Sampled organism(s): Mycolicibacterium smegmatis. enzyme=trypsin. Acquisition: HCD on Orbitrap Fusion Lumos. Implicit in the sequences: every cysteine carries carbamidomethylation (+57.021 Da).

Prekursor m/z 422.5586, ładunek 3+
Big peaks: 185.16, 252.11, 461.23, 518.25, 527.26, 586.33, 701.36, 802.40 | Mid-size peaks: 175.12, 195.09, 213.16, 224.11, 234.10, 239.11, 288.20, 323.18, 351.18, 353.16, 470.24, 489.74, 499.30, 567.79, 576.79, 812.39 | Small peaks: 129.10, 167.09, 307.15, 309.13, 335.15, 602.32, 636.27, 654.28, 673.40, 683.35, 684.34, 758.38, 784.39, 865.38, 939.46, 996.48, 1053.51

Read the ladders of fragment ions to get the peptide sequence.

For the precursor at m/z 422.5586 in charge state 3+, the neutral mass is 1264.654 Da.

y ions: C-terminus first, starting mass water plus a proton (19.018):
y1 175.12: +156.10 = R
y2 288.20: +113.08 = L/I
y4 499.30: +211.10 = a gap that may be N + P (this step gives no order)
y5 586.33: +87.03 = S
y6 701.36: +115.03 = D
y7 802.40: +101.04 = T
y8 939.46: +137.06 = H
y9 996.48: +57.02 = G
y10 1053.51: +57.03 = G
Subtract the last y ion from the whole peptide (MH+): 212.15 = a gap that may be L/I + V (this step gives no order)

Reading, N- to C-terminus: (212.15 Da)GGHTDS(211.10 Da)LR (unresolved stretches are given as masses). I and L are not distinguished.

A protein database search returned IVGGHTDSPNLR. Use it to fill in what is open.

IV accounts for the 212.15 gap (calc. 212.152).
PN accounts for the 211.10 gap (calc. 211.096).
Whole peptide: calculated 1264.652 Da, measured 1264.654.

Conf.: very strong, 99%
Ion assignments:
mz,ion
167.09,internal GH-28
175.12,y1
185.16,a2
195.09,internal GH
213.16,b2
239.11,internal HT
252.11,internal GGH
288.20,y2
351.18,internal VGGH
353.16,internal GGHT
461.23,y8-18(2+)
470.24,y8(2+)
499.30,y4
518.25,y10-18(2+)
527.26,y10(2+)
567.79,y11-18(2+)
576.79,y11(2+)
586.33,y5
683.35,y6-18
684.34,y6-17
701.36,y6
784.39,y7-18
802.40,y7
939.46,y8
996.48,y9
1053.51,y10